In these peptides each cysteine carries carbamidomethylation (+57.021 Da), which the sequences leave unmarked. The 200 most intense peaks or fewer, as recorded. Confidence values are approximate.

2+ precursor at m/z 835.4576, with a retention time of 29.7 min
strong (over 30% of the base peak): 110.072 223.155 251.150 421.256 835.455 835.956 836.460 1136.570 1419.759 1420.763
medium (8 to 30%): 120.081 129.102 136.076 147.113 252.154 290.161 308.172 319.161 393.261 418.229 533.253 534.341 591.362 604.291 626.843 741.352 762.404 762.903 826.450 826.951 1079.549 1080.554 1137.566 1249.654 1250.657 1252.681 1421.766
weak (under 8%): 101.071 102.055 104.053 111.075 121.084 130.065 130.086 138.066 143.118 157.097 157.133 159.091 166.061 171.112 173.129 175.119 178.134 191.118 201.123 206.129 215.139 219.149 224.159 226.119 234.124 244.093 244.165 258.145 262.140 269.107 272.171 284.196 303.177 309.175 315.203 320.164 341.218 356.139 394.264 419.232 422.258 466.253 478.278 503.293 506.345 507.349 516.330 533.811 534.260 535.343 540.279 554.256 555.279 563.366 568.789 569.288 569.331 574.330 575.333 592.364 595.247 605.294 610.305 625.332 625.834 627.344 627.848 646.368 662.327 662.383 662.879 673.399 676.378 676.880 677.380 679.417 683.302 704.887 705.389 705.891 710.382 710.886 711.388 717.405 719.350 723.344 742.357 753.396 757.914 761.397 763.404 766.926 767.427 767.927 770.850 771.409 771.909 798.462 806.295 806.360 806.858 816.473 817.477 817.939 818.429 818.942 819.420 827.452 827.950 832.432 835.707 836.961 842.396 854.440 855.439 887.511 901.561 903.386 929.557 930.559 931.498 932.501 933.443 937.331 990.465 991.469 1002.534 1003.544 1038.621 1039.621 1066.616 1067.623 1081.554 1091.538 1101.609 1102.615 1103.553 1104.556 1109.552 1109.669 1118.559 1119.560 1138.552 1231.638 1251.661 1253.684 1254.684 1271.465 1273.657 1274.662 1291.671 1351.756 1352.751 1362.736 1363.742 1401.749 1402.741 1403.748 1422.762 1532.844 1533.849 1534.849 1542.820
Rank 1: HLGILGPQLHADVGDK
Match probability: 99%
Mods: none
Elemental formula: C74H120N22O22
Calculated monoisotopic mass: 1668.8948 Da
Protein match: Ceruloplasmin (CP, P00450)
Location: 804-819
What each peak is: y1+ (147.113), y2+ (262.140), y3+ (319.161), y4+ (418.229), y5+ (533.253), y6+ (604.291), y7+ (741.352), y8+ (854.440), y10+ (1079.549), y10++ (540.279), y11+ (1136.570), y11++ (568.789), y12+ (1249.654), y12++ (625.332), y13+ (1362.736), y14+ (1419.759), y14++ (710.382), y15+ (1532.844), y15++ (766.926), b2+ (251.150), b3+ (308.172), b4+ (421.256), b5+ (534.341), b6+ (591.362), b8+ (816.473), b9+ (929.557), b10+ (1066.616), b10++ (533.811), b11++ (569.331), b12+ (1252.681), b12++ (626.843), b13+ (1351.756), b13++ (676.378), b14++ (704.887), b15++ (762.404), y1-H2O+ (129.102), y1-NH3+ (130.086), y7-H2O+ (723.344), y11-H2O+ (1118.559), y12-H2O+ (1231.638), y14-H2O+ (1401.749), y14-NH3+ (1402.741), y15-H2O++ (757.914), b3-H2O+ (290.161), b5-H2O+ (516.330), b8-H2O+ (798.462), b15-H2O++ (753.396), a2+ (223.155), a4+ (393.261), a5+ (506.345), a6+ (563.366), a9+ (901.561), a10+ (1038.621), prec-H2O++ (826.450), prec++ (835.455), int. LG-CO (143.118), int. VG (157.097), int. LG (171.112), int. PQ (226.119), int. LGI (284.196), int. GILG (341.218), int. PQLHAD (662.327), Imm-Q (101.071), Imm-H (110.072), Imm-H isotope (111.075), a2+ isotope (224.159), b2+ isotope (252.154), b3+ isotope (309.175), y3+ isotope (320.164), a4+ isotope (394.264), y4+ isotope (419.232), b4+ isotope (422.258), a5+ isotope (507.349), y5+ isotope (534.260), b5+ isotope (535.343), y11++ isotope (569.288), b6+ isotope (592.364), y6+ isotope (605.294), y12++ isotope (625.834), b12++ isotope (627.344), b12++ 2nd isotope (627.848), b13++ isotope (676.880), b13++ 2nd isotope (677.380), b14++ isotope (705.389), b14++ 2nd isotope (705.891), y14++ isotope (710.886), y14++ 2nd isotope (711.388), y7+ isotope (742.357), b15++ isotope (762.903), b15++ 2nd isotope (763.404), y15++ isotope (767.427), y15++ 2nd isotope (767.927), b8+ isotope (817.477), prec-H2O++ isotope (826.951), prec-H2O++ 2nd isotope (827.452), prec-H2O++ 3rd isotope (827.950), prec++ isotope (835.956), prec++ 2nd isotope (836.460), prec++ 3rd isotope (836.961), y8+ isotope (855.439), b9+ isotope (930.559), a10+ isotope (1039.621), b10+ isotope (1067.623), y10+ isotope (1080.554), y10+ 2nd isotope (1081.554), y11-H2O+ isotope (1119.560), y11+ isotope (1137.566), y12+ isotope (1250.657), y12+ 2nd isotope (1251.661), b12+ isotope (1253.684), b12+ 2nd isotope (1254.684), b13+ isotope (1352.751), y13+ isotope (1363.742), y14-NH3+ isotope (1403.748), y14+ isotope (1420.763), y14+ 2nd isotope (1421.766), y14+ 3rd isotope (1422.762), y15+ isotope (1533.849), y15+ 2nd isotope (1534.849)

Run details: The biological material was derived from Homo sapiens. Recorded for this sample: material: blood plasma. Ion dissociation was performed by HCD.